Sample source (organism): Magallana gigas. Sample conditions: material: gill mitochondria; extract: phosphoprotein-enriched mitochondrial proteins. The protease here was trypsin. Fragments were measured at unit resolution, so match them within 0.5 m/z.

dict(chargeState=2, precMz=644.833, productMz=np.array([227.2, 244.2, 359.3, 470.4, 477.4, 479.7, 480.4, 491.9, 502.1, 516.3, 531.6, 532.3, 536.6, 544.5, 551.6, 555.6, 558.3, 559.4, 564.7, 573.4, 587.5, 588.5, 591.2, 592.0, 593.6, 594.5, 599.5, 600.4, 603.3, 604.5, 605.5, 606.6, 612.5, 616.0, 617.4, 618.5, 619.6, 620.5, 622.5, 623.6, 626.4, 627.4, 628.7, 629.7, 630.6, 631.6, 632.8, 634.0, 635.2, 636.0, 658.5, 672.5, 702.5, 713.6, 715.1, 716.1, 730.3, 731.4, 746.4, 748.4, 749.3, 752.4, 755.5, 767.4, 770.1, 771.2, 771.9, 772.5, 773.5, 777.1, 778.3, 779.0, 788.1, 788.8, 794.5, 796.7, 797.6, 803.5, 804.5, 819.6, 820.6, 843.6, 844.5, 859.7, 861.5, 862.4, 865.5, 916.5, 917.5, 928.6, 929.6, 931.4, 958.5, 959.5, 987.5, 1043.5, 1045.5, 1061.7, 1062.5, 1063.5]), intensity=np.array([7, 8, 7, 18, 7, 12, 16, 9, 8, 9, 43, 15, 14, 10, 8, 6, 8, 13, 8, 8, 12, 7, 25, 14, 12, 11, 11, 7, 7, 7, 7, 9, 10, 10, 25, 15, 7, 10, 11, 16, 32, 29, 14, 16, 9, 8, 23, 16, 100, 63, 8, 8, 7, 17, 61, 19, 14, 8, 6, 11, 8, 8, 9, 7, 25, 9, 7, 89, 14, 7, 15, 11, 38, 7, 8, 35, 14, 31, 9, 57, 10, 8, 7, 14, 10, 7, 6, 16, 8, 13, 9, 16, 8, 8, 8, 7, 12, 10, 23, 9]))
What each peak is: y2 244.2, y4 470.4, y5 617.4, y6 746.4, y7 803.5, y8 931.4, y9 1062.5, y9 2+ 531.6, b7 819.6, b8 916.5, b9 or y9-NH3 1045.5, y7 M+1 804.5, b7 M+1 820.6, b8 M+1 917.5, y9 M+1 1063.5
Peptide candidates: {"LLMQGEFPEPK": "almost certain, 99%"}
Formula: C59H93N13O17S
Monoisotopic mass: 1287.6533 Da
Cleavages seen: 8 of 10
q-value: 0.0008
Neutral mass: 1287.651 Da
Residues the ladder does not order: P10-K11